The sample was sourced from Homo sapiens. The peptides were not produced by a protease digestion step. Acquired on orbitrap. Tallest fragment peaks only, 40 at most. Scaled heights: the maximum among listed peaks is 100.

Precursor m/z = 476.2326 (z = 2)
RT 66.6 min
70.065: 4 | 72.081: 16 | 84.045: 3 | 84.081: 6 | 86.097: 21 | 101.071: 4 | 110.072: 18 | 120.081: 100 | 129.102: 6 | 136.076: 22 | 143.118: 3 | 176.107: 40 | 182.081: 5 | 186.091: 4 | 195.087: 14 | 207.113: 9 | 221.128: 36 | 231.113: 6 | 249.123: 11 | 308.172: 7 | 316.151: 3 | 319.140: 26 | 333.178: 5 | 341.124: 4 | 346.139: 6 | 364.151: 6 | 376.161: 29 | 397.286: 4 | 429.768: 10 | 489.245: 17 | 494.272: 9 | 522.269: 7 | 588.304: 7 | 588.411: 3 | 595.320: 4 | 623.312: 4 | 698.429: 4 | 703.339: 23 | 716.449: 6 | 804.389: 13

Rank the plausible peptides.
FTDVIGHY - very strong

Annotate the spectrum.
Imm-F 120.081 | a2 221.128 | y3 376.161 | y2 319.140 | y6 703.339 | Imm-Y 136.076 | Imm-L/I 86.097 | Imm-H 110.072 | y4 489.245 | Imm-V 72.081 | int(GH) 195.087 | y7 804.389 | b2 249.123 | int(IGH) 308.172 | b3 364.151 | b2-18 231.113 | b3-18 346.139 | y1 182.081 | int(TDV) 316.151

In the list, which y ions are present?
y1, y2, y3, y4, y6 and y7.